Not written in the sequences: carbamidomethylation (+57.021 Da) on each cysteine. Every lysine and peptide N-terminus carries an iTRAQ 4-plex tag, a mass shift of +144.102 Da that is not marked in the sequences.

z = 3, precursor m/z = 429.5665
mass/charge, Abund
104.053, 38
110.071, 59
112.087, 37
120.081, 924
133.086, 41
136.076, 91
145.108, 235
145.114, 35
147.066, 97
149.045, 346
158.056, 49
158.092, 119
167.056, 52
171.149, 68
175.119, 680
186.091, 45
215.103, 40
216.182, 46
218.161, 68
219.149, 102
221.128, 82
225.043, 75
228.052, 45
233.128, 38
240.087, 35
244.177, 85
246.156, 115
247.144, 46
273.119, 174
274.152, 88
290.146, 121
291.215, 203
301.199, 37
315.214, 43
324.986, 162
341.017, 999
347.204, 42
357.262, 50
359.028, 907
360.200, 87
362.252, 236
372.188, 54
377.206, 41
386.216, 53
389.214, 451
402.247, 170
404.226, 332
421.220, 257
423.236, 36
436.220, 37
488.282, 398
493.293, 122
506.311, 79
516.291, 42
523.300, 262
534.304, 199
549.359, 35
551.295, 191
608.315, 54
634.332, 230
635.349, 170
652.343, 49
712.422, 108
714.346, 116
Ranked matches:
  TTGFTFVVDR (prob. 99%)
Formula: C56[13C]3H91N14[15N]O17 | Calculated mass: 1285.6788 Da | Source protein: Lysocardiolipin acyltransferase 1 (Lclat1, Q3UN02) | Location: 197-206
Marked peaks: 175.119 y1; 290.146 y2; 389.214 y3; 488.282 y4; 635.349 y5; 246.156 b1; 347.204 b2; 404.226 b3; 551.295 b4; 652.343 b5; 158.092 y1-NH3; 273.119 y2-NH3; 372.188 y3-NH3; 386.216 b3-H2O; 634.332 b5-H2O; 218.161 a1; 523.300 a4; 215.103 int. VD; 219.149 int. FV-CO; 247.144 int. FV; 112.087 imm(R-NH3); 120.081 imm(F); 145.108 intact tag

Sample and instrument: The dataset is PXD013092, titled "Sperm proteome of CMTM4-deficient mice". Taxon: Mus musculus. The sample: material: sperm; itraq mix: Cmtm4 knockout and wild type. Protein digestion was performed with trypsin. Spectra were acquired on Q Exactive.